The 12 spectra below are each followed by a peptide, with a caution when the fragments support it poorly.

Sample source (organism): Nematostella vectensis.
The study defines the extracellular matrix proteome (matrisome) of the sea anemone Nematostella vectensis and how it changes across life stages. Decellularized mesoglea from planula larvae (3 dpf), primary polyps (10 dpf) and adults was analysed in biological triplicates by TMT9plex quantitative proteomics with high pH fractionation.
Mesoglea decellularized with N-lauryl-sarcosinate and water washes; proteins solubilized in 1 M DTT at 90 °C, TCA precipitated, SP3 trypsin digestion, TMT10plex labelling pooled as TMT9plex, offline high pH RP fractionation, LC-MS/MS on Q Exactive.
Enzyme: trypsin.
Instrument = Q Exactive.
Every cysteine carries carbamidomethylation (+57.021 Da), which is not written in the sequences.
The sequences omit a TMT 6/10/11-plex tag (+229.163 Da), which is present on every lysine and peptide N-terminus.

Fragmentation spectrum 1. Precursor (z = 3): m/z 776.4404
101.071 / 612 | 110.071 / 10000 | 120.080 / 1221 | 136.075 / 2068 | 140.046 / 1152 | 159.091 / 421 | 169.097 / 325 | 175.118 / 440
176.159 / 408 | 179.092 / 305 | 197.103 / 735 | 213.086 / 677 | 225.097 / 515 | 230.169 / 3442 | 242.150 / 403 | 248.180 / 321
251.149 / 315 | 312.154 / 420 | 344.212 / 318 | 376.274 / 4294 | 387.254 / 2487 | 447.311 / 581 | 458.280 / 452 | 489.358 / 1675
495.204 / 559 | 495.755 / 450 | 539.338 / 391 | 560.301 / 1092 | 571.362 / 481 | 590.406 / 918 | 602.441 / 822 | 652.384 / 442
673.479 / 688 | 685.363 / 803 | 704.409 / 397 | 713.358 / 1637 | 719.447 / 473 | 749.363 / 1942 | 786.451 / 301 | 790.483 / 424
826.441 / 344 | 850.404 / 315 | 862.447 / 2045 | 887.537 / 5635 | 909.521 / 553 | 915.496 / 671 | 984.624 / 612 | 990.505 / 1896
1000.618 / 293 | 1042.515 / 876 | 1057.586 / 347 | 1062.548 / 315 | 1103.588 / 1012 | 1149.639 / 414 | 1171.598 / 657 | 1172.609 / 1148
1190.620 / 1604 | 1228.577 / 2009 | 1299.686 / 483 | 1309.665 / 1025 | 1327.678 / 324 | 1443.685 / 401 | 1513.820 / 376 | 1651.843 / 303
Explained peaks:
376.274  y1 +K
489.358  y2 +L
602.441  y3 +L
673.479  y4 +A
984.624  y7 +PDV
713.358  b4
826.441  b5 +L
1042.515  b7 +TD
1228.577  b9 +AD
685.363  a4
312.154  int(PDV)
110.071  imm(H)
230.169  cleaved tag
Candidates, best first:
1. VCSHLTDADLPDVALLK via the M+2 peak [strong]
Monoisotopic mass: 2324.2816 Da

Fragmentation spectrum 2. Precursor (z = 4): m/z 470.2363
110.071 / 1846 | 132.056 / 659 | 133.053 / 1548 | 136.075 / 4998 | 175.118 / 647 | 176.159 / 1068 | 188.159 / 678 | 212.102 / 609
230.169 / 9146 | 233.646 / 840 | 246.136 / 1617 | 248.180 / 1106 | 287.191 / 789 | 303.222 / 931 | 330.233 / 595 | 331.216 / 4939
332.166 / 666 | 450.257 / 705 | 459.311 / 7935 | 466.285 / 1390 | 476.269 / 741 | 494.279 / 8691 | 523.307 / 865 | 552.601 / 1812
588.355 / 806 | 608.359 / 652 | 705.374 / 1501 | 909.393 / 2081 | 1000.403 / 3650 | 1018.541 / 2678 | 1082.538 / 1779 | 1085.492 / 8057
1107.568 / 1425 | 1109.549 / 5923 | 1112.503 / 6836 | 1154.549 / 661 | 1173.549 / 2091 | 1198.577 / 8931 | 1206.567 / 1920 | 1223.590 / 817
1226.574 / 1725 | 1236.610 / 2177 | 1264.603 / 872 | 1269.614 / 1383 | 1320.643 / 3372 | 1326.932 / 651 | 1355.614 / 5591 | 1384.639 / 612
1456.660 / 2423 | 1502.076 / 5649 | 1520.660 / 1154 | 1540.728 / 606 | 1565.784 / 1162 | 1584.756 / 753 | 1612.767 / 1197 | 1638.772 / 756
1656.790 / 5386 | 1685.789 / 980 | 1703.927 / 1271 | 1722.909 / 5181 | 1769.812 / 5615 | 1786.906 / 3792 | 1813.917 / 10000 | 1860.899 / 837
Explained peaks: no assignments
Candidates, best first: unknown

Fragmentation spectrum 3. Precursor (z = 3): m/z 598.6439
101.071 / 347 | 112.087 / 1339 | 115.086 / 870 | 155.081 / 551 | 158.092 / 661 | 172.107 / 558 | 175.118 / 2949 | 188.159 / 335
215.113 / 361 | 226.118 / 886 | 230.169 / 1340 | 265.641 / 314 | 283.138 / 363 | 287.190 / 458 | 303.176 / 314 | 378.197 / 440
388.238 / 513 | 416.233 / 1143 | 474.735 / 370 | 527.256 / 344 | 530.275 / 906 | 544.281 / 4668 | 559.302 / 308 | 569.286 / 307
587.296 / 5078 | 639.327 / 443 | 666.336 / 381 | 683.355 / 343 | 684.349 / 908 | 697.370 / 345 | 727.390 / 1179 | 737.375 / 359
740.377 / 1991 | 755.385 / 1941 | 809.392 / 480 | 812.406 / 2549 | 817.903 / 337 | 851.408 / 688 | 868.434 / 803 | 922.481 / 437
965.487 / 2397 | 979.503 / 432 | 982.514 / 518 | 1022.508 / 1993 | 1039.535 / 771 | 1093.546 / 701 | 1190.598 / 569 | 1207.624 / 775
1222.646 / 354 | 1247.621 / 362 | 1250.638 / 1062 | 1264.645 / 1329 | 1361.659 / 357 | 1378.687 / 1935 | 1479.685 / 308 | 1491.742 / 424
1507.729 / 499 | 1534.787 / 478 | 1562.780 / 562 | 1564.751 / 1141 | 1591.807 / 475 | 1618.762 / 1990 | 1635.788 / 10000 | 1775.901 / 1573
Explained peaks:
175.118  y1 +R
303.176  y3 +AG
544.281  y6 +P[Oxidation]GA
982.514  y10
1039.535  y11 +G
1207.624  y13 +PA
1264.645  y14 +G
1378.687  y15 +N
1507.729  y16 +E
287.190  b1 +G
416.233  b2 +E
530.275  b3 +N
587.296  b4 +G
684.349  b5 +P
755.385  b6 +A
812.406  b7 +G
1250.638  b11
1491.742  b14 +P[Oxidation]GA
1562.780  b15 +A
158.092  y1-NH3
215.113  y2-NH3
527.256  y6-NH3
683.355  y7-NH3
740.377  y8-NH3
868.434  y9-NH3
965.487  y10-NH3
1022.508  y11-NH3
1093.546  y12-NH3
1190.598  y13-NH3
1247.621  y14-NH3
1361.659  y15-NH3
569.286  b4-H2O
666.336  b5-H2O
737.375  b6-H2O
388.238  a2
559.302  a4
727.390  a6
1222.646  a11
1534.787  a15
155.081  int(GP)
226.118  int(PQ)
283.138  int(GPQ)
101.071  imm(Q)
112.087  imm(R-NH3)
230.169  cleaved tag
Candidates, best first:
1. GENGPAGPQGRP[Oxidation]GAAGR [moderate]

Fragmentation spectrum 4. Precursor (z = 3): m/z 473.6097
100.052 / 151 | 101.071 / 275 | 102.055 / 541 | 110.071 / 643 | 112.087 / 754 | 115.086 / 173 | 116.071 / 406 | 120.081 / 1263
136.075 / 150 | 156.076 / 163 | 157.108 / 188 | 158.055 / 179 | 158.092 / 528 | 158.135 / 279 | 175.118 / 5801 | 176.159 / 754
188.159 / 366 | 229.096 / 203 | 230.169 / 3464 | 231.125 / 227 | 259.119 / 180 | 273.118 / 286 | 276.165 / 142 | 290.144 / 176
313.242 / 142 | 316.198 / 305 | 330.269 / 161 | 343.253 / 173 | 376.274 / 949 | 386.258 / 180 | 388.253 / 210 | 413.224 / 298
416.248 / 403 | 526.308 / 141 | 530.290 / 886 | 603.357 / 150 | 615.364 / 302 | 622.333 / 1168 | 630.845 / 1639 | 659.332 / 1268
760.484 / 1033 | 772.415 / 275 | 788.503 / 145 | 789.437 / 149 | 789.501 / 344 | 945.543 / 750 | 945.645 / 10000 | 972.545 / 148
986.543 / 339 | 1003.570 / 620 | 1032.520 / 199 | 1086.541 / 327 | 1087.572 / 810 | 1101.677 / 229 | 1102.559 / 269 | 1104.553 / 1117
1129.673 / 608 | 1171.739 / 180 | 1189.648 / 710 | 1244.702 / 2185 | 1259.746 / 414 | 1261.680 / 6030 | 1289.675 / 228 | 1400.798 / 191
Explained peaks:
175.118  y1 +R
276.165  y2 +T
413.224  y3 +H
526.308  y4 +I
343.253  b1 +L
615.364  b4 +SQG
1003.570  b7 +FQI
157.108  y1-H2O
158.092  y1-NH3
986.543  b7-NH3
101.071  imm(Q)
110.071  imm(H)
112.087  imm(R-NH3)
120.081  imm(F)
230.169  cleaved tag
Candidates, best first:
1. LSQGFQIHTR via the M+3 peak [moderate]

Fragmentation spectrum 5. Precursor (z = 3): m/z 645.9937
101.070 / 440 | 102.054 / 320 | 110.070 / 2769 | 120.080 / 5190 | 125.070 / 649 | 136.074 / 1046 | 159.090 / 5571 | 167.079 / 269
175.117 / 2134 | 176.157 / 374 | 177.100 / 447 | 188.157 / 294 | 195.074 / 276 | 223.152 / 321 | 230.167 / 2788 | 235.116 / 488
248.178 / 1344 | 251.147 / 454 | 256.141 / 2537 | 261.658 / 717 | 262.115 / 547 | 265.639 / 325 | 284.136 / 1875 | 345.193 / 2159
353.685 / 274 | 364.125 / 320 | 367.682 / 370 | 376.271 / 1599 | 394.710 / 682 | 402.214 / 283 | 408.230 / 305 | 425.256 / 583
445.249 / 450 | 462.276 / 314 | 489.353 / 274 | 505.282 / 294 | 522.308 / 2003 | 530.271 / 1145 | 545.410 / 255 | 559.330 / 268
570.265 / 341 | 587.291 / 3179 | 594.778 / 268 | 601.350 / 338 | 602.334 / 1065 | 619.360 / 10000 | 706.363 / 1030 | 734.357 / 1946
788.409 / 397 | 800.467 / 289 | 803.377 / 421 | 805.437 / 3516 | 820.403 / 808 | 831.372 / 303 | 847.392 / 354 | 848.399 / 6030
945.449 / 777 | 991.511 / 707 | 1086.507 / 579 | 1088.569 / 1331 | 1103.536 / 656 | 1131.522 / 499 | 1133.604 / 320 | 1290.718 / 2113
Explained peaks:
175.117  y1 +R
425.256  y3 +HI
522.308  y4 +P
261.658  y4++
619.360  y5 +P
805.437  y6 +W
991.511  y7 +W
1088.569  y8 +P
345.193  b1 +N[Deamidated]
402.214  b2 +G
530.271  b3 +Q
587.291  b4 +G
734.357  b5 +F
848.399  b6 +N
945.449  b7 +P
1131.522  b8 +W
408.230  y3-NH3
505.282  y4-NH3
602.334  y5-NH3
788.409  y6-NH3
394.710  y6-NH3++
570.265  b4-NH3
831.372  b6-NH3
706.363  a5
820.403  a6
1103.536  a8
223.152  int(HI-CO)
235.116  int(PH)
251.147  int(HI)
256.141  int(PW-CO)
262.115  int(FN)
284.136  int(PW)
445.249  int(PPHI)
101.070  imm(Q)
110.070  imm(H)
120.080  imm(F)
159.090  imm(W)
230.167  cleaved tag
Candidates, best first:
1. N[Deamidated]GQGFNPWWPPHIR [very strong]
Monoisotopic mass: 1934.9743 Da; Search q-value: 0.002

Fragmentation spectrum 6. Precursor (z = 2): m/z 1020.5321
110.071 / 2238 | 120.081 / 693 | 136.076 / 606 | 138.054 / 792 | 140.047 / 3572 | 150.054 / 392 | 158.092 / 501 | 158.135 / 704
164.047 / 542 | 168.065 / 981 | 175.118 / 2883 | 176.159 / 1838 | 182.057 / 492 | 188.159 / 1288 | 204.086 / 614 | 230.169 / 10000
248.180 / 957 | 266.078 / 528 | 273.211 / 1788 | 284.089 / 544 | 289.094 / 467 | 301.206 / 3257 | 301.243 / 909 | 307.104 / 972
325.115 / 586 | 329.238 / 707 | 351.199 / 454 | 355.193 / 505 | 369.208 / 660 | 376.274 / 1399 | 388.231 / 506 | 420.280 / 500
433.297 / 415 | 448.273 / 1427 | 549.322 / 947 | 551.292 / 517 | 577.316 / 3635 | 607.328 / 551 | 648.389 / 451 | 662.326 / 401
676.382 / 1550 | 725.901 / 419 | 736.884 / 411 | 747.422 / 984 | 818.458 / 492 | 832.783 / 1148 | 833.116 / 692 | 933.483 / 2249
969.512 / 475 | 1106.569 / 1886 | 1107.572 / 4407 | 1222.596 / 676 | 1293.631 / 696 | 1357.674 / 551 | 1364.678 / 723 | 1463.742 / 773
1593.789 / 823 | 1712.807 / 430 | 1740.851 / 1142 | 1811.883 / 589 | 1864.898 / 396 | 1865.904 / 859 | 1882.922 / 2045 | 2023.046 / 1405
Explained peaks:
175.118  y1 +R
388.231  y4 +GGV
551.292  y5 +Y
969.512  y9
1106.569  y10 +H
301.206  b1 +A
448.273  b2 +F
577.316  b3 +E
676.382  b4 +V
747.422  b5 +A
818.458  b6 +A
933.483  b7 +D
158.092  y1-NH3
1357.674  b11-H2O
273.211  a1
420.280  a2
549.322  a3
648.389  a4
110.071  imm(H)
120.081  imm(F)
136.076  imm(Y)
230.169  cleaved tag
1107.572  y10 13C
Candidates, best first:
1. AFEVAADHGFTIYGGVR via the M+1 peak [very strong]
Monoisotopic mass: 2038.0475 Da; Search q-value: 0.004

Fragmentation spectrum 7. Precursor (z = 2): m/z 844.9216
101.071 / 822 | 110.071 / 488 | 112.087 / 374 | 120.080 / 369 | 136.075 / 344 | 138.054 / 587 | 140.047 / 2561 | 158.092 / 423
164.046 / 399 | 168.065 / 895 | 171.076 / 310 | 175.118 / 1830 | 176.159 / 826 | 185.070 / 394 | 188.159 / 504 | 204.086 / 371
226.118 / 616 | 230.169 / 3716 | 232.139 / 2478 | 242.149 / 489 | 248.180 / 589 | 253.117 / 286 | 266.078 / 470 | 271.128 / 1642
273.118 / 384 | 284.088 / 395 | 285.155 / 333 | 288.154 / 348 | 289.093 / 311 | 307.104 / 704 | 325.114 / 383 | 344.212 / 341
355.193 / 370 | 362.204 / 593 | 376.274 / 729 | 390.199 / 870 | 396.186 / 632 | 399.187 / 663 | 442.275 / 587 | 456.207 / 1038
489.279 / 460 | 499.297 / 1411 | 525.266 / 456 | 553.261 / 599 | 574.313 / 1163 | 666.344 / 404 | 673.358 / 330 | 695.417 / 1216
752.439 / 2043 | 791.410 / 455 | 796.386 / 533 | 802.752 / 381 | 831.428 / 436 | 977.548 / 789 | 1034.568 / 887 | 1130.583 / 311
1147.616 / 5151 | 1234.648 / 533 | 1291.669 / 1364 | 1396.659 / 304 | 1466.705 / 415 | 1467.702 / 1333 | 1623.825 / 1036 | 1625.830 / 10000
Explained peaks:
175.118  y1 +R
232.139  y2 +G
673.358  y6
390.199  b1 +C
553.261  b2 +Y
666.344  b3 +L
158.092  y1-NH3
362.204  a1
525.266  a2
101.071  imm(Q)
112.087  imm(R-NH3)
136.075  imm(Y)
230.169  cleaved tag
Candidates, best first:
1. CYLTM[Oxidation]TQALEGR via the M+1 peak [moderate]

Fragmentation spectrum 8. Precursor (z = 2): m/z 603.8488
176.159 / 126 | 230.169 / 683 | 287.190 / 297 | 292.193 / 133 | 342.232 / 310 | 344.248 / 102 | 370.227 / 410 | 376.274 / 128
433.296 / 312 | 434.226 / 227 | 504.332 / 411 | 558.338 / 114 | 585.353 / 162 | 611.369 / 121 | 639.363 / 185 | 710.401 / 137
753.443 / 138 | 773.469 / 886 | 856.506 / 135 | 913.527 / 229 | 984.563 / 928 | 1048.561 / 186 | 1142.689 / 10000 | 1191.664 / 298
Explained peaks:
376.274  y1 +K
433.296  y2 +G
504.332  y3 +A
773.469  y6 +P[Oxidation]GV
287.190  b1 +G
434.226  b2 +M[Oxidation]
856.506  y7-CH4SO
370.227  b2-CH4SO
639.363  b5-CH4SO
710.401  b6-CH4SO
230.169  cleaved tag
Candidates, best first:
1. GM[Oxidation]P[Oxidation]GVAGK [weak]

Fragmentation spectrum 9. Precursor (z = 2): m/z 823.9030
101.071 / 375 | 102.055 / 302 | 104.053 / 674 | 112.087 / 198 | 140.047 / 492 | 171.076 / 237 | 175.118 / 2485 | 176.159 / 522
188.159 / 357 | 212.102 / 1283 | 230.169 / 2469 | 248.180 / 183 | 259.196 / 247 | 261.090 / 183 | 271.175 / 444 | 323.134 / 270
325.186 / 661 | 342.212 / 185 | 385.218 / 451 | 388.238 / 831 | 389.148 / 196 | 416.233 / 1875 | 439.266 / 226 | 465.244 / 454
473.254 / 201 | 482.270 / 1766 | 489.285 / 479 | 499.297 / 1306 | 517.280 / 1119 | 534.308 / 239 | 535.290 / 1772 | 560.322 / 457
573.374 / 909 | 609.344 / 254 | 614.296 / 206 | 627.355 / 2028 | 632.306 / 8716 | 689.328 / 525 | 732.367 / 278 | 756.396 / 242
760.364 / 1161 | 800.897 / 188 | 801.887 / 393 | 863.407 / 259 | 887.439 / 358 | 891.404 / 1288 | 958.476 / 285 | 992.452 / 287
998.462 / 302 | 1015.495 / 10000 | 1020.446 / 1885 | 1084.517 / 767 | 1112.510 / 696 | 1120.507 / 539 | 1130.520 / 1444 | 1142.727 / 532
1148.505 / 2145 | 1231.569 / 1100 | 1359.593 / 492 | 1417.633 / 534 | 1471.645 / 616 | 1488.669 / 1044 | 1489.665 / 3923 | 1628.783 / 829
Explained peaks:
175.118  y1 +R
499.297  y4 +PNL
627.355  y5 +Q
756.396  y6 +E
887.439  y7 +M
958.476  y8 +A
1015.495  y9 +G
1130.520  y10 +N[Deamidated]
1231.569  y11 +T
416.233  b2 +GE
517.280  b3 +T
632.306  b4 +N[Deamidated]
689.328  b5 +G
760.364  b6 +A
891.404  b7 +M
1020.446  b8 +E
1148.505  b9 +Q
1359.593  b11 +PN
271.175  y2-NH3
385.218  y3-NH3
482.270  y4-NH3
998.462  y9-NH3
1112.510  y10-H2O
614.296  b4-H2O
259.196  a1
388.238  a2
489.285  a3
732.367  a6
863.407  a7
992.452  a8
1120.507  a9
212.102  int(PN)
261.090  int(ME)
325.186  int(PNL)
389.148  int(MEQ)
101.071  imm(Q)
102.055  imm(E)
104.053  imm(M)
112.087  imm(R-NH3)
230.169  cleaved tag
Candidates, best first:
1. GETN[Deamidated]GAMEQPNLR [very strong]
Monoisotopic mass: 1645.7933 Da; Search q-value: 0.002

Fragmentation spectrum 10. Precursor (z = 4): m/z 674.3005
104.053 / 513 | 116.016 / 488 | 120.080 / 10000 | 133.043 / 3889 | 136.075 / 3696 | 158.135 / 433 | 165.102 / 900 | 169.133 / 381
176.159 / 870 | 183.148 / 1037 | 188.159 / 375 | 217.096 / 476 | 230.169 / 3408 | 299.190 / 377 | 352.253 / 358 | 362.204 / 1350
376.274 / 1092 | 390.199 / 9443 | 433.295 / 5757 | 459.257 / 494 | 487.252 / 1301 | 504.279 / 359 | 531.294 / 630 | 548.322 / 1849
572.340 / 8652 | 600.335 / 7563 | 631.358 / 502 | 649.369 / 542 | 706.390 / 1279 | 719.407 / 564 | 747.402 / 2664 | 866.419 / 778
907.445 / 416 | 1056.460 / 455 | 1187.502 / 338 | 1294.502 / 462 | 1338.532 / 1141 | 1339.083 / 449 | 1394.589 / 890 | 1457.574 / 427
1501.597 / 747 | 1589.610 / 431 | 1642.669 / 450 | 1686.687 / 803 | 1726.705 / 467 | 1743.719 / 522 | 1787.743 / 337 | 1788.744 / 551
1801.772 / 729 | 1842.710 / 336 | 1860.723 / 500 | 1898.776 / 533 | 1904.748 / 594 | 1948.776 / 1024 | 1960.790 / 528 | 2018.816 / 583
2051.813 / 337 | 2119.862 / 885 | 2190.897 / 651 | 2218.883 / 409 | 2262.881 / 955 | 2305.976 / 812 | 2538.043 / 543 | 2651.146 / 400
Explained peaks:
376.274  y1 +K
433.295  y2 +G
548.322  y3 +D
649.369  y4 +T
706.390  y5 +G
866.419  y6 +C
1686.687  y12
1787.743  y13 +T
390.199  b1 +C
487.252  b2 +P
600.335  b3 +I
747.402  b4 +F
1338.532  b8
1501.597  b9 +Y
531.294  y3-NH3
631.358  y4-H2O
2190.897  y16-NH3
362.204  a1
459.257  a2
572.340  a3
719.407  a4
104.053  imm(M)
120.080  imm(F)
133.043  imm(C(cam))
136.075  imm(Y)
230.169  cleaved tag
1788.744  y13 13C
Candidates, best first:
1. CPIFCTYEYMPVCGTDGK + a calcium ion in place of two protons (+37.947 Da) (site open) [strong]

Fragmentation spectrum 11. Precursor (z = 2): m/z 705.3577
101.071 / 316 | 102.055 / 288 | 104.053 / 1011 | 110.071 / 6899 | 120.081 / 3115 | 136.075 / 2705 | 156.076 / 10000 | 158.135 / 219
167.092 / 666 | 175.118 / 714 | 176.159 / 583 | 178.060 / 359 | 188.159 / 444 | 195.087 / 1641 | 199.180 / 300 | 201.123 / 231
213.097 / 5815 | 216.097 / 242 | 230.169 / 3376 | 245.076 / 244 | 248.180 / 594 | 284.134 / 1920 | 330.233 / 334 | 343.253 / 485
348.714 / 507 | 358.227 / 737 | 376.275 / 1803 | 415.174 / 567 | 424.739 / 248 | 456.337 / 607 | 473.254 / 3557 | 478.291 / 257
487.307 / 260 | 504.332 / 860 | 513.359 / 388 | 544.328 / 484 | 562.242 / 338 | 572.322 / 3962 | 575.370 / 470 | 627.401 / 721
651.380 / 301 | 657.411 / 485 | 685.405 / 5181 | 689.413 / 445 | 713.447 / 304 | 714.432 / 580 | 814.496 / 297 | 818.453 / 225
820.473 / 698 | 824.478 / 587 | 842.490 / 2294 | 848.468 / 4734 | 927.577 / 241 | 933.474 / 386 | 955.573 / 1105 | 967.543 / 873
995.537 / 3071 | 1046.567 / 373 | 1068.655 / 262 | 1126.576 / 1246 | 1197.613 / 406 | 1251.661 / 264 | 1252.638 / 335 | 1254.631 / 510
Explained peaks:
156.076  y1 +H
213.097  y2 +G
284.134  y3 +A
415.174  y4 +M
562.242  y5 +F
358.227  b1 +Q
473.254  b2 +D
572.322  b3 +V
685.405  b4 +I
848.468  b5 +Y
995.537  b6 +F
1126.576  b7 +M
1197.613  b8 +A
1254.631  b9 +G
195.087  y2-H2O
330.233  a1
544.328  a3
657.411  a4
820.473  a5
967.543  a6
101.071  imm(Q)
104.053  imm(M)
110.071  imm(H)
120.081  imm(F)
136.075  imm(Y)
230.169  cleaved tag
Candidates, best first:
1. QDVIYFMAGH [very strong]
Monoisotopic mass: 1408.7012 Da; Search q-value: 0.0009; Termini: one end was not made by the enzyme

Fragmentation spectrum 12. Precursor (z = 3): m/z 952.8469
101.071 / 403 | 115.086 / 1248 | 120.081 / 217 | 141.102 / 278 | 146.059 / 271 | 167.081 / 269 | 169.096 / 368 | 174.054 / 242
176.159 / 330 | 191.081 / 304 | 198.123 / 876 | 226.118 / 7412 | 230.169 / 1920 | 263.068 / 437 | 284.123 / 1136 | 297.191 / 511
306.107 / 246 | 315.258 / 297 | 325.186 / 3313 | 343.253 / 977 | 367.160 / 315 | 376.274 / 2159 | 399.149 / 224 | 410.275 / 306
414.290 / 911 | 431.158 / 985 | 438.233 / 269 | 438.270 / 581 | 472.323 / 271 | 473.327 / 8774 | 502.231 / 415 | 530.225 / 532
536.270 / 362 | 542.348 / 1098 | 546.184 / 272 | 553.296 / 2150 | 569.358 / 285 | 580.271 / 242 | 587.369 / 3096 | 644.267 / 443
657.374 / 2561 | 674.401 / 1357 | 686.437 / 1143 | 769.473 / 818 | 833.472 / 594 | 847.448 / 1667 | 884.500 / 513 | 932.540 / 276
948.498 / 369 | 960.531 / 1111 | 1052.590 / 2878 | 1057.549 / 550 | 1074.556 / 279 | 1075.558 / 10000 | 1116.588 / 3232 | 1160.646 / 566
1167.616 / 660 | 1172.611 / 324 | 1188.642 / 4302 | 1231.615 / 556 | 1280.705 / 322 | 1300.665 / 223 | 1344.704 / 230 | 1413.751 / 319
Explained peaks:
376.274  y1 +K
473.327  y2 +P
587.369  y3 +N
686.437  y4 +V
833.472  y5 +M[Oxidation]
948.498  y6 +D
1116.588  y8 +PA
1231.615  y9 +D
1344.704  y10 +L
343.253  b1 +L
414.290  b2 +A
542.348  b3 +Q
657.374  b4 +D
847.448  b5 +W[Trp->Kynurenin]
960.531  b6 +L
1075.558  b7 +D
1188.642  b8 +I
1413.751  b10 +PQ
569.358  y3-H2O
769.473  y5-CH4SO
884.500  y6-CH4SO
1052.590  y8-CH4SO
1167.616  y9-CH4SO
1280.705  y10-CH4SO
1057.549  b7-H2O
315.258  a1
932.540  a6
1160.646  a8
141.102  int(PA-CO)
169.096  int(PA)
198.123  int(PQ-CO)
226.118  int(PQ)
263.068  int(DM[Oxidation])
284.123  int(DPA)
306.107  int(DW[Trp->Kynurenin])
325.186  int(PQV)
399.149  int(DPAD)
431.158  int(PADM[Oxidation])
438.270  int(IPQV)
530.225  int(PADM[Oxidation]V)
553.296  int(PQVLD)
644.267  int(PADM[Oxidation]VN)
101.071  imm(Q)
230.169  cleaved tag
Candidates, best first:
1. LAQDW[Trp->Kynurenin]LDIPQVLDPADM[Oxidation]VNPK [strong]
Monoisotopic mass: 2855.5145 Da; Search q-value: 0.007